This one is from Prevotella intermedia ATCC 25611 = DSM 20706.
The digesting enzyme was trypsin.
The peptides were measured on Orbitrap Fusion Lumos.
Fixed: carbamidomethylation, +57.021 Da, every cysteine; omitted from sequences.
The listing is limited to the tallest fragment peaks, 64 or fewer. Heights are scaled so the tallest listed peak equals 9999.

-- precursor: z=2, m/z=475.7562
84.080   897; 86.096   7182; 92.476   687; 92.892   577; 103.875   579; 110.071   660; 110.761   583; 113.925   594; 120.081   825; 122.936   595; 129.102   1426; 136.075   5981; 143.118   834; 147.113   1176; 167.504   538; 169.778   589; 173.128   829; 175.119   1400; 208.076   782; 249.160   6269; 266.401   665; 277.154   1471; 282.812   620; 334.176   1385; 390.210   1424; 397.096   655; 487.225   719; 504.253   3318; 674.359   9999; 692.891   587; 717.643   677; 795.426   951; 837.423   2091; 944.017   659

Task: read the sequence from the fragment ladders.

From precursor m/z 475.7562 and charge 2+, the neutral mass comes to 949.498 Da.

y series, C-terminal end first, starting from the mass of water plus a proton (19.018):
y1 175.119: +156.101 = R
y 390.210: +215.091 = a gap, perhaps N + T, or Q + S
y 504.253: +114.043 = N
y 674.359: +170.106 = a gap, perhaps A + V, or G + L/I
y 837.423: +163.064 = Y
Last y ion to MH+: 113.08 = L/I

b series, read from the N-terminus, beginning at a proton (1.007):
b2 277.154: +276.147 = a gap, perhaps L/I + Y
b3 334.176: +57.022 = G

The complement of y 504.253 lies 113.08 from b 334.176: L/I

Together the steps give LYGLN<gap 215.091>R, with each open stretch written as its mass. Any L could be I.

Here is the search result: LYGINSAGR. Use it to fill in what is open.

Gap 215.091 -> SAG (215.091)
Whole peptide: calculated 949.498 Da, measured 949.498.

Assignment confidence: confident, 99%
Matched peaks: 86.096 [imm(L/I)] | 136.075 [imm(Y)] | 175.119 [y1] | 249.160 [a2] | 277.154 [b2] | 334.176 [b3] | 390.210 [y4] | 487.225 [y5-NH3] | 504.253 [y5] | 674.359 [y7] | 837.423 [y8]